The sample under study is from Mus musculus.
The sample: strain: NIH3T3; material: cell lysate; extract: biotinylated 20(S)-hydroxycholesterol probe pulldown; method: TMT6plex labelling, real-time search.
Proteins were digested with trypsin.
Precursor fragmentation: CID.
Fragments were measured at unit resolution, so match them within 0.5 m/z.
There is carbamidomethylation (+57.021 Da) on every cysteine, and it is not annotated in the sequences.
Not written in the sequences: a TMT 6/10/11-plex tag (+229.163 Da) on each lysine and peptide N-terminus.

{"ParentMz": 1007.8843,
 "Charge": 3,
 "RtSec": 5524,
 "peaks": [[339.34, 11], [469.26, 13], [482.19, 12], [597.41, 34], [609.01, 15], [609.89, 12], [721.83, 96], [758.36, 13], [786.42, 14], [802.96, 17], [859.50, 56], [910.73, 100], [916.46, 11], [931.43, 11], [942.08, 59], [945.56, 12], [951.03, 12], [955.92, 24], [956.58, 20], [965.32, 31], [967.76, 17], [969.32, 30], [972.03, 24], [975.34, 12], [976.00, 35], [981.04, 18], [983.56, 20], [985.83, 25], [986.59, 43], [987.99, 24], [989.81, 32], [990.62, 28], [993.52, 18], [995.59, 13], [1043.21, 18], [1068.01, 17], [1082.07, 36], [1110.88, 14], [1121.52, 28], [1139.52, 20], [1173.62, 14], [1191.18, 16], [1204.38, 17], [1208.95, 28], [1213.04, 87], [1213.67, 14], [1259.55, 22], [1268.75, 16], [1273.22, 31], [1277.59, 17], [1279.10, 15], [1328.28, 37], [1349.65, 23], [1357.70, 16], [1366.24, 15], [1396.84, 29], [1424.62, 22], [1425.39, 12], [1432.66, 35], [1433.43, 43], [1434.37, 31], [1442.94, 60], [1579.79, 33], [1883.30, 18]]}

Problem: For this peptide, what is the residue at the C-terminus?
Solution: Lysine, symbol K.

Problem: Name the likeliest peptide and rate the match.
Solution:
1. HTEPNETTPLTEPEKGPVETK	99%

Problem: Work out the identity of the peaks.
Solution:
859.50 → y6
609.01 → y7 2+
1442.94 → y9
786.42 → y10 2+
1883.30 → y13
942.08 → y13 2+
1043.21 → y15 2+
1213.04 → y18 2+
1277.59 → y19 2+
1328.28 → y20 2+
597.41 → b3
469.26 → b6 2+
1139.52 → b8
1349.65 → b10
1579.79 → b12
1082.07 → b15 2+
1110.88 → b16 2+
1208.95 → b18 2+
1273.22 → b19 2+
983.56 → y14-H2O 2+
1204.38 → y18-H2O 2+
1268.75 → y19-H2O 2+
1121.52 → b8-H2O
339.34 → a1
721.83 → b15 3+ or y9 2+

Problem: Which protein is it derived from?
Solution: Isoform 2 of Neural cell adhesion molecule 1 (Ncam1, P13595-2), residues 796 to 816.

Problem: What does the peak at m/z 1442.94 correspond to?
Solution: That peak, m/z 1442.94, is y9: the last 9 residues (PEKGPVETK), charge 1+.

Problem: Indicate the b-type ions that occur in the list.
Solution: b3, b6, b8, b10, b12, b15, b16, b18 and b19.